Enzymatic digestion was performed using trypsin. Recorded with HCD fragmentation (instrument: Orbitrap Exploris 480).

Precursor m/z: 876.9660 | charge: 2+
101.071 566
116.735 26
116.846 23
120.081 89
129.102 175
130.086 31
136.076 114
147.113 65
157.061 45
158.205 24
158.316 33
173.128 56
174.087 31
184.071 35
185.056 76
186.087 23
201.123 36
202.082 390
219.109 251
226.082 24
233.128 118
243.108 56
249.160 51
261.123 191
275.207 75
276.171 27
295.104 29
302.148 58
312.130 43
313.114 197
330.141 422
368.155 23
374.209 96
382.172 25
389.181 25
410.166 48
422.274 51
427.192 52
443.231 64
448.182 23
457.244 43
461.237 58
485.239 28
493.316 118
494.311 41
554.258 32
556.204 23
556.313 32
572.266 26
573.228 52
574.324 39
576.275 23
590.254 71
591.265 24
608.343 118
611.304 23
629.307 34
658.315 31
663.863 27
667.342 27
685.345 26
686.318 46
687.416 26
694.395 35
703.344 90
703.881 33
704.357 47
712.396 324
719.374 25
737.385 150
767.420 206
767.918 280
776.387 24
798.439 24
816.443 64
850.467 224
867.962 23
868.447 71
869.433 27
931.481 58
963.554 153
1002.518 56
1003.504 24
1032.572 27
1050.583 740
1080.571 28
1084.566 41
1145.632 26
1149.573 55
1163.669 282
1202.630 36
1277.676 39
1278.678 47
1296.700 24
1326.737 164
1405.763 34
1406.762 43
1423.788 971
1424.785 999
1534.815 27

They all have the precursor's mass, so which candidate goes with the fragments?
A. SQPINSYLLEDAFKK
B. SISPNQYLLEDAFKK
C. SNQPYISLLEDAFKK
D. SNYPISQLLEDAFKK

The answer is SNQPYISLLEDAFKK, option C. A count of matched b and y ions gives 8 for A, 9 for B, 19 for C and 9 for D.

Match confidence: confident
Peak annotations: Q immonium = 101.07; F immonium = 120.08; y1-18 = 129.10; y1-17 = 130.09; Y immonium = 136.08; y1 = 147.11; internal-IS-28 = 173.13; a2 = 174.09; b2-18 = 184.07; b2-17 = 185.06; internal-IS = 201.12; b2 = 202.08; internal-PY-28 = 233.13; internal-NQ = 243.11; internal-PY = 261.12; y2 = 275.21; internal-FK = 276.17; a3 = 302.15; b3-18 = 312.13; b3-17 = 313.11; b3 = 330.14; internal-PYI = 374.21; internal-QPY = 389.18; b4-17 = 410.17; y3 = 422.27; b4 = 427.19; internal-PYIS = 461.24; y4 = 493.32; b5-17 = 573.23; internal-PYISL = 574.32; b5 = 590.25; y5 = 608.34; y11^2 = 663.86; b6-17 = 686.32; b6 = 703.34; y12-17^2 = 703.88; y12^2 = 712.40; y6-18 = 719.37; y6 = 737.39; y13-18^2 = 767.42; y13-17^2 = 767.92; y7 = 850.47; prec-18^2 = 867.96; prec-17^2 = 868.45; y8 = 963.55; y9-18 = 1032.57; y9 = 1050.58; y10 = 1163.67; y11 = 1326.74; y12-18 = 1405.76; y12-17 = 1406.76; y12 = 1423.79; y12 isotope = 1424.79; y13-17 = 1534.82